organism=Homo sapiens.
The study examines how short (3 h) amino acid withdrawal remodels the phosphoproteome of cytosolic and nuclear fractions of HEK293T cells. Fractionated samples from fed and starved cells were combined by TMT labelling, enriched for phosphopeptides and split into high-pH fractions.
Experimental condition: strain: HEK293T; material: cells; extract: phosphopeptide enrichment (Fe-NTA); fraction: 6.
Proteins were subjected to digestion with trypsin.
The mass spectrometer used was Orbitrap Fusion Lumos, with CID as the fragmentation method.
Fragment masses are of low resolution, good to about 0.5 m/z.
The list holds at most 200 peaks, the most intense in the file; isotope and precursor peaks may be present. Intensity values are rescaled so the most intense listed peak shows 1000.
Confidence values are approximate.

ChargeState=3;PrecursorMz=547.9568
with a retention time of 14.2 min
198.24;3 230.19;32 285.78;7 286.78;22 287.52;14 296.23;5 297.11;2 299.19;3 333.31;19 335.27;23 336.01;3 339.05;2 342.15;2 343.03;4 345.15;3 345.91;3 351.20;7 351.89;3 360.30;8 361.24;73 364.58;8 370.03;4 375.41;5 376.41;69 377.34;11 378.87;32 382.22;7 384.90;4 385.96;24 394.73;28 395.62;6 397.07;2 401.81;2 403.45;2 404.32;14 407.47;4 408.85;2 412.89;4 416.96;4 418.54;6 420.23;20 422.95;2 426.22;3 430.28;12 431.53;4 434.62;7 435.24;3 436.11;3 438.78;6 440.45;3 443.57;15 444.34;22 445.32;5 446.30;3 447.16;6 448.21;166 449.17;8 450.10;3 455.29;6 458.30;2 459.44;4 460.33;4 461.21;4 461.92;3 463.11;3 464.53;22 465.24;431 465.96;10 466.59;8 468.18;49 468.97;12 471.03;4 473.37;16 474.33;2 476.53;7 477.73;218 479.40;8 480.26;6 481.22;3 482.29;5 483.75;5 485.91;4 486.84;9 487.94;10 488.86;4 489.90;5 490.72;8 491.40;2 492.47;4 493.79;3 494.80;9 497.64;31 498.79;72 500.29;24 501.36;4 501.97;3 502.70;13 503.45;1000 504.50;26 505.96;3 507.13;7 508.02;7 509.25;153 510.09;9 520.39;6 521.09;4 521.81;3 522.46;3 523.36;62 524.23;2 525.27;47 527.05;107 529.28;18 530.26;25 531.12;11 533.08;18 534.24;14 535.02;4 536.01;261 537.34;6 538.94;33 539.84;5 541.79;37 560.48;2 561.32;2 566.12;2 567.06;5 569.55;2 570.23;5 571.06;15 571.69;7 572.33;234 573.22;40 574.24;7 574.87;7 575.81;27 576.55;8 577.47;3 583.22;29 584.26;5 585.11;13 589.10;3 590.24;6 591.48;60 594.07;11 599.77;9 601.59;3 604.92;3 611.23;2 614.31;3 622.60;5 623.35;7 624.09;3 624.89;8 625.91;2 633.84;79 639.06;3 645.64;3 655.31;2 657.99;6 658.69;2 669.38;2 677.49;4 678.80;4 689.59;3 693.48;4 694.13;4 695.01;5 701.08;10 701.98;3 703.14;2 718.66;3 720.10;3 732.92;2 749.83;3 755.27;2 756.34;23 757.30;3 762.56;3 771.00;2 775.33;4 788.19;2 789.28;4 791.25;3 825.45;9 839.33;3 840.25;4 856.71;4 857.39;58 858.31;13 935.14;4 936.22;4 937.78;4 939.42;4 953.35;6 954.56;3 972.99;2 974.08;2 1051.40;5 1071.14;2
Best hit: [TMT6plex]-TLQPSS[Phospho]QNTK[TMT6plex] - 95%
Modifications: a TMT 6/10/11-plex tag on the N-terminus, phosphorylation on S6 and a TMT 6/10/11-plex tag on K10; Elemental formula: C61[13C]8H119N16[15N]2O25P; Precursor error: -3.3 ppm; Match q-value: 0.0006; From protein: Chromatin assembly factor 1 subunit B (CHAF1B, Q13112); Protein positions: 468-477; Measured neutral mass: 1640.849 Da
Fragment matches: 376.41 = y1, 591.48 = y3, 536.01 = y7++, 444.34 = b2, 572.33 = b3, 756.34 = b5, 378.87 = b5++, 633.84 = b9++, 394.73 = y5-H3PO4++, 477.73 = b7-H3PO4++ or y2, 377.34 = y1 isotope, 445.32 = b2 isotope, 573.22 = b3 isotope, 757.30 = b5 isotope